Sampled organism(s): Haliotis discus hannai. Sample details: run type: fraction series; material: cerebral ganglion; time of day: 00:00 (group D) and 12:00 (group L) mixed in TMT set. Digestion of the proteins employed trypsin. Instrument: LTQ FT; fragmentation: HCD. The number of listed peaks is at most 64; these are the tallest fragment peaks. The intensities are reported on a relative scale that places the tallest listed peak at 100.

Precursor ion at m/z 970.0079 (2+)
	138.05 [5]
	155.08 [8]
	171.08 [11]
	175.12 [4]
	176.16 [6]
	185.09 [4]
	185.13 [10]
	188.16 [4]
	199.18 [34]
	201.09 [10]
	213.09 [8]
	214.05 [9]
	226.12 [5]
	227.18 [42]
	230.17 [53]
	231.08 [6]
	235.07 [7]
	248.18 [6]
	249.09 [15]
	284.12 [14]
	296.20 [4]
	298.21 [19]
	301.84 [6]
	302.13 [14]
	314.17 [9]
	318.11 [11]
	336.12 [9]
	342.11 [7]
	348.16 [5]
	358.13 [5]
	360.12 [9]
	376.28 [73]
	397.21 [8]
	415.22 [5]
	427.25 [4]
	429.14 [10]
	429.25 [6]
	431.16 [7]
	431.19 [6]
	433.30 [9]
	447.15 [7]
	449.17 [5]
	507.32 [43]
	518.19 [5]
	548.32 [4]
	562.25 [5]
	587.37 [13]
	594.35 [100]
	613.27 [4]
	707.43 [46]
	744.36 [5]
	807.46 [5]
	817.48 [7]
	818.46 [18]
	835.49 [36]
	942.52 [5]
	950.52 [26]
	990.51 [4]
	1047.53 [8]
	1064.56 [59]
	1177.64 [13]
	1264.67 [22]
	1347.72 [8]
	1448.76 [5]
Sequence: ILAETM(ox)SINDQLSMK(tmt)
Reliability: 0.99
Modifications: oxidation on M6 and a TMT 6/10/11-plex tag on K15
Error: +0.4 ppm
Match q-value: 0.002
Neutral mass: 1938.001 Da
Order not fixed by the main ion series: T5-M6
Annotated peaks: 185.13 is int LA; 199.18 is a2; 201.09 is int AE; 227.18 is b2; 230.17 is tag ion; 231.08 is int TM(ox)-H2O; 235.07 is int M(ox)S; 249.09 is int TM(ox); 284.12 is int AET-H2O; 298.21 is b3; 302.13 is int AET; 314.17 is int LAE; 318.11 is int TM(ox)S-H2O; 336.12 is int TM(ox)S; 348.16 is int M(ox)SI; 358.13 is int NDQ; 376.28 is y1; 415.22 is int LAET; 427.25 is b4; 449.17 is int AETM(ox); 507.32 is y2; 594.35 is y3; 707.43 is y4; 744.36 is b7-H2O; 817.48 is y5-H2O; 818.46 is y5-NH3; 835.49 is y5; 950.52 is y6; 1047.53 is y7-NH3; 1064.56 is y7; 1177.64 is y8; 1264.67 is y9; 1347.72 is y10-CH4SO; 1448.76 is y11-CH4SO